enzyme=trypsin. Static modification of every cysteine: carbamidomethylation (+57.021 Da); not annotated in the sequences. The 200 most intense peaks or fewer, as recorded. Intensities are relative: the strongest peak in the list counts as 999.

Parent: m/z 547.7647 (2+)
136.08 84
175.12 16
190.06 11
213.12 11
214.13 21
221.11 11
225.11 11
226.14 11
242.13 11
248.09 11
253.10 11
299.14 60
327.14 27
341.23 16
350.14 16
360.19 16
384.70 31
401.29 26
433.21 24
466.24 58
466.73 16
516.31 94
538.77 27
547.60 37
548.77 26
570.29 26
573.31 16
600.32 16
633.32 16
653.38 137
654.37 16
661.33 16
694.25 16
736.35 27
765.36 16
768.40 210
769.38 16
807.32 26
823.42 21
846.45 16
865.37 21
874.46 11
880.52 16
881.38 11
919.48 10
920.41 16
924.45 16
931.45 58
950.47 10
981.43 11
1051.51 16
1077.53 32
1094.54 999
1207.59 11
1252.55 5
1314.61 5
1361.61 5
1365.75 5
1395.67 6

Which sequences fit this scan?
YYDHDLLR
Confidence: near certain

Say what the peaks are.
p	1094.54
y(6)	768.40
y(5)	653.38
y(4)	516.31
immonium Y	136.08
a(2)	299.14
y(7)	931.45
y(7)++	466.24
y(6)++	384.70
p-H2O++	538.77
b(2)	327.14
y(3)	401.29
b(6)	807.32
y(1)	175.12
b(5)	694.25
b(7)	920.41

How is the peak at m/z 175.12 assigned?
m/z 175.12, ion y(1), the last residue (R), charge 1+.

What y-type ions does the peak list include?
y1, y3, y4, y5, y6 and y7.

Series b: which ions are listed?
b2, b5, b6 and b7.

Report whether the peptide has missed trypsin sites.
None were missed.